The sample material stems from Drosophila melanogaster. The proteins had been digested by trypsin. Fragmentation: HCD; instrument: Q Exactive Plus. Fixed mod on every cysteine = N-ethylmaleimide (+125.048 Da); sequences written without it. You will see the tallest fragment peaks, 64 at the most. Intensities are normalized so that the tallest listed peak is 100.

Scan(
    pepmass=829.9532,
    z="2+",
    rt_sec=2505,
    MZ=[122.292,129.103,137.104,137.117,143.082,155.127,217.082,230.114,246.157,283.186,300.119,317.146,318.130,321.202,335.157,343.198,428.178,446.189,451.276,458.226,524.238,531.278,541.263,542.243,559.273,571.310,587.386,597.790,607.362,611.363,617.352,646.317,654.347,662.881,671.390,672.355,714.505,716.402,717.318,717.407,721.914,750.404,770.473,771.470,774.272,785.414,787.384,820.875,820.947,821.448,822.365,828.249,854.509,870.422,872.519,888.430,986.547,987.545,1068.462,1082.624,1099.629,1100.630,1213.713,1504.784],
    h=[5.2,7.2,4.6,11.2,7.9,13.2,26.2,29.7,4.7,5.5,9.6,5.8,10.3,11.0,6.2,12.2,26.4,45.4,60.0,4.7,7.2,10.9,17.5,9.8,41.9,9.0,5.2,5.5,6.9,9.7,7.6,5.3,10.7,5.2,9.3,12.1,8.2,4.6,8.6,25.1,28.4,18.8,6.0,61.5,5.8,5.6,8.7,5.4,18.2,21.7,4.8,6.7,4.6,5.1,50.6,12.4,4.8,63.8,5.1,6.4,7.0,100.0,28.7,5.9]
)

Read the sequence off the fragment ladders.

Precursor (2+) at m/z 829.9532: neutral mass 1657.892 Da.

y ions, from the C-terminus, starting at water plus a proton (19.018):
y1 155.127: +136.109 = K(+8.01)
y2 283.186: +128.059 = Q
y4 451.276: +168.090 = a gap consistent with A + P
y5 587.386: +136.110 = K(+8.01)
y7 771.470: +184.084 = a gap consistent with P + S
y8 872.519: +101.049 = T
y9 987.545: +115.026 = D
y10 1100.630: +113.085 = L/I
y11 1213.713: +113.083 = L/I
Last y -> MH+ (whole peptide): 445.19 = residues left unassigned

Stepping through the b ions from the N-terminus, beginning from a proton (1.007):
b2 217.082: +216.075 = a gap consistent with D + T, or E + S
b3 318.130: +101.048 = T
b4 446.189: +128.059 = Q
b5 559.273: +113.084 = L/I
b6 672.355: +113.082 = L/I
b7 787.384: +115.029 = D
b8 888.430: +101.046 = T
b? 1504.784: +616.354 = residues left unassigned
MH+ minus water minus the last b ion: 136.10 = K(+8.01)

Reading, N- to C-terminus: {216.075}TQLLDT{184.084}K(+8){168.090}QK(+8) (unresolved stretches are given as masses). Each L may be isoleucine.

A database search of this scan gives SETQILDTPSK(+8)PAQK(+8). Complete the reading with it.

- SE: calculated 216.075, observed 216.075
- PS: calculated 184.085, observed 184.084
- PA: calculated 168.090, observed 168.090
The whole peptide comes to 1657.886 Da, against 1657.892 measured.

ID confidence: 99%
Peak identities:
y1 +K(+8) 155.13
y2 +Q 283.19
y4 +PA 451.28
y5 +K(+8) 587.39
y7 +PS 771.47
y8 +T 872.52
y9 +D 987.55
y10 +L 1100.63
y11 +I 1213.71
y11++ 607.36
y12++ +Q 671.39
y13++ +T 721.91
b2 +SE 217.08
b3 +T 318.13
b4 +Q 446.19
b5 +I 559.27
b6 +L 672.36
b7 +D 787.38
b8 +T 888.43
b14 1504.78
y1-H2O 137.12
y8-H2O 854.51
y10-H2O 1082.62
y12-NH3++ 662.88
b3-H2O 300.12
b4-H2O 428.18
b5-H2O 541.26
b5-NH3 542.24
b6-H2O 654.35
b8-H2O 870.42
a5 531.28
p-H2O++ 820.95
internal TQ 230.11
internal PSK(+8) 321.20
internal TQI 343.20
internal PSK(+8)PAQ 617.35
p-H2O++ isotope 821.45